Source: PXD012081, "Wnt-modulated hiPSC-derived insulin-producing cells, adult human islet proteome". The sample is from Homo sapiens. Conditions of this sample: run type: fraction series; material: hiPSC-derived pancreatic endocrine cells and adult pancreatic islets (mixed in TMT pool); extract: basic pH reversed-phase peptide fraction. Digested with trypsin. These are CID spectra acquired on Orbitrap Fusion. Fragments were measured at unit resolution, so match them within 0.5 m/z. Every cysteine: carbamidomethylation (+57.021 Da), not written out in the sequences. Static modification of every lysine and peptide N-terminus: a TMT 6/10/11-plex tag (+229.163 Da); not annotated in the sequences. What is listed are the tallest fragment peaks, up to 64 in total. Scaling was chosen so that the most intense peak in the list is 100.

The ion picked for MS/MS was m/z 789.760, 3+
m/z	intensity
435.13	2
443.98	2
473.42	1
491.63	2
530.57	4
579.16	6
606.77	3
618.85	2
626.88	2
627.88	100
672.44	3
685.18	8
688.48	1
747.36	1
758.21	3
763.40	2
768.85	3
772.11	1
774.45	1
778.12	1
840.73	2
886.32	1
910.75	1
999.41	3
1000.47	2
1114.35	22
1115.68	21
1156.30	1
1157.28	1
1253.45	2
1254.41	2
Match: ELAEITLDPPPNCSAGPK
Estimated probability: 0.90
PTMs: only the fixed ones | Elemental formula: C98[13C]8H173N23[15N]2O33S | Theoretical neutral mass: 2366.2557 Da | Bonds covered: 4 of 17 | Precursor neutral mass: 2366.258 Da | Residues the ladder does not order: E1-E4, I5-L7, P10-K18
Annotation:
579.16 y9 2+
606.77 b9 2+
672.44 b4
685.18 y11 2+
999.41 b7
1000.47 b7 iso1
1114.35 b8
1253.45 y10
1254.41 y10 iso1